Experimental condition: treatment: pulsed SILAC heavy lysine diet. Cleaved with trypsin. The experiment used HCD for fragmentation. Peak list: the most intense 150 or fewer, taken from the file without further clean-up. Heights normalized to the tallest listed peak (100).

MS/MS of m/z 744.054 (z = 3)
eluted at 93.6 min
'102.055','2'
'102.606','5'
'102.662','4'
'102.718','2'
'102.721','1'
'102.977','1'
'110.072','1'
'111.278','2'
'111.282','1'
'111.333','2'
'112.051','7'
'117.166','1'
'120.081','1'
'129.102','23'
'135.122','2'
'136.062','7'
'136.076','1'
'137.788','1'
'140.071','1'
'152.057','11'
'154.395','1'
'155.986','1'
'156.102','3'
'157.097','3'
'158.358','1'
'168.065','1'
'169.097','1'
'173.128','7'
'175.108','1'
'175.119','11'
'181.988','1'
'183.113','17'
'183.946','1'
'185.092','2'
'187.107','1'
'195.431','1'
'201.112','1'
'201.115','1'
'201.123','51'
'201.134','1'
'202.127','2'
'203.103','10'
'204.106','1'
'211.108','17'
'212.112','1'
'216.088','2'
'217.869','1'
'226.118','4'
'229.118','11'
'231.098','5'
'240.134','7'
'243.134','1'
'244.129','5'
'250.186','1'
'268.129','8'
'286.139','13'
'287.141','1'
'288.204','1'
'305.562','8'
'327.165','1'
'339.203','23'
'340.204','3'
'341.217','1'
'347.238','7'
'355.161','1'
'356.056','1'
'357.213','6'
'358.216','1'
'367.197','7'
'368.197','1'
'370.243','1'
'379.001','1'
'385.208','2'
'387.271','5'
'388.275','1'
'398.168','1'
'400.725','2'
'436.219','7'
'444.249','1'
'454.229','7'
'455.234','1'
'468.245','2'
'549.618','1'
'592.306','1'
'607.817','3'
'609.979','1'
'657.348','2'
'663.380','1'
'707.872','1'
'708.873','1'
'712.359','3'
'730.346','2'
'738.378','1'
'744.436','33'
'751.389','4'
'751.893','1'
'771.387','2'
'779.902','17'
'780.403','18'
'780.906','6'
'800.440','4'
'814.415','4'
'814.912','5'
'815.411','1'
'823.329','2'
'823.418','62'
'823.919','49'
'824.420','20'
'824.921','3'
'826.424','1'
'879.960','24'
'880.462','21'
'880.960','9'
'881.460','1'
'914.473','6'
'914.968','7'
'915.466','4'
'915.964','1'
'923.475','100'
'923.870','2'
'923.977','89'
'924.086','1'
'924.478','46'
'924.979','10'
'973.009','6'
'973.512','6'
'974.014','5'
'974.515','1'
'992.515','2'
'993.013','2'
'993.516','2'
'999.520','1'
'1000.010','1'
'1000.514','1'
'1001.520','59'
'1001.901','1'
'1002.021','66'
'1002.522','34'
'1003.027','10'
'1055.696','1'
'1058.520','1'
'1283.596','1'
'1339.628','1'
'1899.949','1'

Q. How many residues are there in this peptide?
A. Residues: 20.

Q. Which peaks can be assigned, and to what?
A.
175.12	y1
288.20	y2
387.27	y3
663.38	y5
800.44	y6
400.73	y6++
1058.52	y8
607.82	y9++
657.35	y10++
707.87	y11++
751.39	y12++
779.90	y13++
823.42	y14++
879.96	y15++
923.48	y16++
973.01	y17++
1001.52	y18++
229.12	b2
286.14	b3
385.21	b4
370.24	y3-NH3
771.39	y13-NH3++
814.42	y14-H2O++
914.47	y16-H2O++
992.52	y18-H2O++
211.11	b2-H2O
268.13	b3-H2O
367.20	b4-H2O
454.23	b5-H2O
102.06	a1
201.12	a2
357.21	a4
738.38	precursor-NH3+++
129.10	int. VG-CO
157.10	int. VG
169.10	int. VS-H2O
187.11	int. VS
226.12	int. GVS-H2O
244.13	int. GVS
110.07	imm. H
120.08	imm. F
202.13	a2 M+1
212.11	b2-H2O M+1
287.14	b3 M+1
358.22	a4 M+1
388.28	y3 M+1
455.23	b5-H2O M+1
751.89	y12++ M+1
780.40	y13++ M+1
780.91	y13++ M+2
814.91	y14-H2O++ M+1
815.41	y14-H2O++ M+2
823.92	y14++ M+1
824.42	y14++ M+2
824.92	y14++ M+3
880.46	y15++ M+1
880.96	y15++ M+2
881.46	y15++ M+3
914.97	y16-H2O++ M+1
915.47	y16-H2O++ M+2
915.96	y16-H2O++ M+3
923.98	y16++ M+1
924.48	y16++ M+2
924.98	y16++ M+3
973.51	y17++ M+1
974.01	y17++ M+2
974.52	y17++ M+3
993.01	y18-H2O++ M+1
993.52	y18-H2O++ M+2
1002.02	y18++ M+1
1002.52	y18++ M+2
1003.03	y18++ M+3

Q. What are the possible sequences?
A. EVGVSISGSTVREEHFEVLR [99%]

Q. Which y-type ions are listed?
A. y1, y2, y3, y5, y6, y8, y9, y10, y11, y12, y13, y14, y15, y16, y17 and y18.

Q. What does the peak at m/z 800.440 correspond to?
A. m/z 800.440 is due to y6, that is, the last 6 residues (HFEVLR), charge 1+.

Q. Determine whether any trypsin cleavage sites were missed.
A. Yes: after R12 (1 in all).

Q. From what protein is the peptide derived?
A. Titin (Ttn, A2ASS6), residues 904 to 923.